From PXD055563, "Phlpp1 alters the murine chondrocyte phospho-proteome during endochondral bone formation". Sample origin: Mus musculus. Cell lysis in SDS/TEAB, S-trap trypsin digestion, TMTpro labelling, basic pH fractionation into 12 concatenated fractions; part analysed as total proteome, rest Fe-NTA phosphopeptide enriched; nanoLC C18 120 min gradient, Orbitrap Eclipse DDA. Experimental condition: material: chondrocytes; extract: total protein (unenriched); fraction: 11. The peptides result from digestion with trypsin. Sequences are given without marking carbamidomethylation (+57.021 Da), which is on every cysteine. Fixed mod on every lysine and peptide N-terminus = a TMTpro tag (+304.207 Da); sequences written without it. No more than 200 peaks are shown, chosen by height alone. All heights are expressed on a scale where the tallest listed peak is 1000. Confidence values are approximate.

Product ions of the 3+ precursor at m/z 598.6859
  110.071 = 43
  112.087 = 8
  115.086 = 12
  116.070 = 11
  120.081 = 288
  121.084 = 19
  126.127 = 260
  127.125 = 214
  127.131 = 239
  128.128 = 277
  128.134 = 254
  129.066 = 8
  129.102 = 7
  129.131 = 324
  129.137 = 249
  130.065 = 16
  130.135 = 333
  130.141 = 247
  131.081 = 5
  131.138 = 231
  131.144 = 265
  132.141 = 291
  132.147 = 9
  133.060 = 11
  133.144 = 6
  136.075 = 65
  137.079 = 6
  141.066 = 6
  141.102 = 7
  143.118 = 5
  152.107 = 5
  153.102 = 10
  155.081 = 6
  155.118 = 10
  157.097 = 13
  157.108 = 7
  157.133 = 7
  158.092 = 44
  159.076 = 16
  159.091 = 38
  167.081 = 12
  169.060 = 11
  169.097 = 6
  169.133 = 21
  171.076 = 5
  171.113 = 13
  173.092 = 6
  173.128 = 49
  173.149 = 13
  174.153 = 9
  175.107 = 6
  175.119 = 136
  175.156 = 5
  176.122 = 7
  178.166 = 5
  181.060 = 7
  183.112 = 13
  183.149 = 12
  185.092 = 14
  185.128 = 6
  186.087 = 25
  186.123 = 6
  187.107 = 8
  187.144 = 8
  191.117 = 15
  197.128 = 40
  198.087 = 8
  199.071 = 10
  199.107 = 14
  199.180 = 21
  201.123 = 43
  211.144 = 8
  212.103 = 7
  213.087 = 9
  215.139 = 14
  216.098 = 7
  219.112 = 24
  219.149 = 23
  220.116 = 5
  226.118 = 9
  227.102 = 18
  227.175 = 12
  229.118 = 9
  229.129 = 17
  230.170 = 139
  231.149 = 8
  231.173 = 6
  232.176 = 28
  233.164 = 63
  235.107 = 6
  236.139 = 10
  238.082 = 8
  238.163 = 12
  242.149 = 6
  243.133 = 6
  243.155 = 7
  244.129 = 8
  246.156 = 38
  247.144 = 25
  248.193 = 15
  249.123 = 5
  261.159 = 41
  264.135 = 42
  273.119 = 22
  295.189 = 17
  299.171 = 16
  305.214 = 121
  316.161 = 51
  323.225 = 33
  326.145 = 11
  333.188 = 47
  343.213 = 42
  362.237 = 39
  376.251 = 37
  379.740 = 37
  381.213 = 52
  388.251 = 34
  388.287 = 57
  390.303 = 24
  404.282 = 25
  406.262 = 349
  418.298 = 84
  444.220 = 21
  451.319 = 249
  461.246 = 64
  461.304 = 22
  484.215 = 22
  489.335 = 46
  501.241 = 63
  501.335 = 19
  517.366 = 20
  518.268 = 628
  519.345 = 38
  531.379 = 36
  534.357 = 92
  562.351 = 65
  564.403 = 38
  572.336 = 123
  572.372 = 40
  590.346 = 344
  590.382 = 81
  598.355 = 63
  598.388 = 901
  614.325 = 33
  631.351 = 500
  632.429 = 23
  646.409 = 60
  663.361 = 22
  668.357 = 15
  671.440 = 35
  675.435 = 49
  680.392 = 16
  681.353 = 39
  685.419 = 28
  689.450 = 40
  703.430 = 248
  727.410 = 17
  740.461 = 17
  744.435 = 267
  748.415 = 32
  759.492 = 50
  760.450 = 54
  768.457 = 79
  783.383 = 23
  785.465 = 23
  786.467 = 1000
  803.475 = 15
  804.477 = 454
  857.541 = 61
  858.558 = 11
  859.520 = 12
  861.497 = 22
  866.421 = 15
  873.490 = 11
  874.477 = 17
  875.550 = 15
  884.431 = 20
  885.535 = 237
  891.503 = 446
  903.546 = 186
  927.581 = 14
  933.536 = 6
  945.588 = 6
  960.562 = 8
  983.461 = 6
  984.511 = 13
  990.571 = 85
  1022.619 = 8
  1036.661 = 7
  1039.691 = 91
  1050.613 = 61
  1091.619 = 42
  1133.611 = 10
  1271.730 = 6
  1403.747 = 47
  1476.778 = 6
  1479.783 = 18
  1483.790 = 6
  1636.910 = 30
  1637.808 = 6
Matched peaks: 175.119 = y1 +R, 246.156 = y2 +A, 333.188 = y3 +S, 461.246 = y4 +Q, 518.268 = y5 +G, 631.351 = y6 +L, 744.435 = y7 +L, 891.503 = y8 +F, 990.571 = y9 +V, 1091.619 = y10 +T, 406.262 = b1 +T, 590.346 = b3 +PS, 703.430 = b4 +L, 804.477 = b5 +T, 903.546 = b6 +V, 1050.613 = b7 +F, 157.108 = y1-H2O, 158.092 = y1-NH3, 229.129 = y2-NH3, 316.161 = y3-NH3, 444.220 = y4-NH3, 501.241 = y5-NH3, 614.325 = y6-NH3, 727.410 = y7-NH3, 873.490 = y8-H2O, 874.477 = y8-NH3, 572.336 = b3-H2O, 685.419 = b4-H2O, 786.467 = b5-H2O, 885.535 = b6-H2O, 562.351 = a3, 675.435 = a4, 875.550 = a6, 1022.619 = a7, 131.081 = internal SA-CO, 141.066 = internal SA-H2O, 143.118 = internal LG-CO, 157.097 = internal PS-CO, 159.076 = internal SA, 167.081 = internal PS-H2O, 171.113 = internal LG, 173.128 = internal SL-CO, 183.112 = internal SL-H2O, 185.092 = internal PS, 186.087 = internal GQ, 187.144 = internal LT-CO, 197.128 = internal LT-H2O, 198.087 = internal QS-H2O, 199.180 = internal LL-CO, 201.123 = internal SL, 215.139 = internal LT, 216.098 = internal QS, 219.149 = internal VF-CO, 227.175 = internal LL, 233.164 = internal FL-CO, 247.144 = internal VF, 261.159 = internal FL, 273.119 = internal GQS, 299.171 = internal LGQ, 112.087 = immonium R-NH3, 120.081 = immonium F, 305.214 = cleaved tag, 126.127 = reporter ion, 127.125 = reporter ion, 127.131 = reporter ion, 128.128 = reporter ion, 128.134 = reporter ion, 129.131 = reporter ion, 129.137 = reporter ion, 130.135 = reporter ion, 130.141 = reporter ion, 131.138 = reporter ion, 131.144 = reporter ion, 132.141 = reporter ion, 132.147 = reporter ion, 133.144 = reporter ion, 121.084 = immonium F isotope, 176.122 = y1 isotope
Top candidate: TPSLTVFLLGQSAR (confidence 99%)
Precursor error: -0.7 ppm
Explained intensity: 71%
Bond coverage: 12 of 13
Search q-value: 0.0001